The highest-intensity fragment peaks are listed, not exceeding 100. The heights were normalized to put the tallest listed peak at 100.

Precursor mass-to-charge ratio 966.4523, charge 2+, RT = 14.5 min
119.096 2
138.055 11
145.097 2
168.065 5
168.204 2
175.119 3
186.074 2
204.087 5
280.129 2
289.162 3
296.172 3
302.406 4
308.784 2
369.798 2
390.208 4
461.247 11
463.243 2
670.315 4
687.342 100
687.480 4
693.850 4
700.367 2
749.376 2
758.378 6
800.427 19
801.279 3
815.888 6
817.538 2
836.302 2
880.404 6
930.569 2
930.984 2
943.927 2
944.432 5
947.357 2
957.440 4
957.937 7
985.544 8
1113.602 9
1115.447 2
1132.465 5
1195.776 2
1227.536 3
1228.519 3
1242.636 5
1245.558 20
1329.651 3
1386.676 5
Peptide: ATEDEGSEQK(+57.02)IPEATNR (0.90)
Formula: C77H126N24O34
Theoretical neutral mass: 1930.8868 Da
Mass error: +1.7 ppm
Explained intensity: 79%
Cleavages seen: 13 of 16
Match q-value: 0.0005
Protein match: Antithrombin-III (SERPINC1, P01008)
Species: Homo sapiens
Neutral mass: 1930.890 Da
Labelled peaks:
  687.342 y(6)
  1245.558 b(11)
  800.427 y(7)
  461.247 y(4)
  1113.602 y(9)
  985.544 y(8)
  957.937 parent-NH3²⁺
  758.378 y(13)²⁺
  815.888 y(14)²⁺
  880.404 y(15)²⁺
  1386.676 y(12)
  1132.465 b(10)
  1242.636 y(10)
  693.850 y(12)²⁺
  957.440 parent-H2O²⁺
  670.315 y(6)-NH3
  390.208 y(3)
  1228.519 b(11)-NH3
  801.279 b(8)-H2O
  289.162 y(2)
  1227.536 b(11)-H2O
  175.119 y(1)
  1115.447 b(10)-NH3
  947.357 b(9)
  145.097 a(2)
  749.376 y(13)-H2O²⁺

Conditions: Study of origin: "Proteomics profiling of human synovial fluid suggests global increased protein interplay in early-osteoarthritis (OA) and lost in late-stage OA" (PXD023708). Organism: Homo sapiens. Sample conditions: material: synovial fluid; clinical group: knee osteoarthritis. Peptides were generated by digestion with trypsin. For these measurements the instrument was Q Exactive HF-X and fragmentation was done by HCD.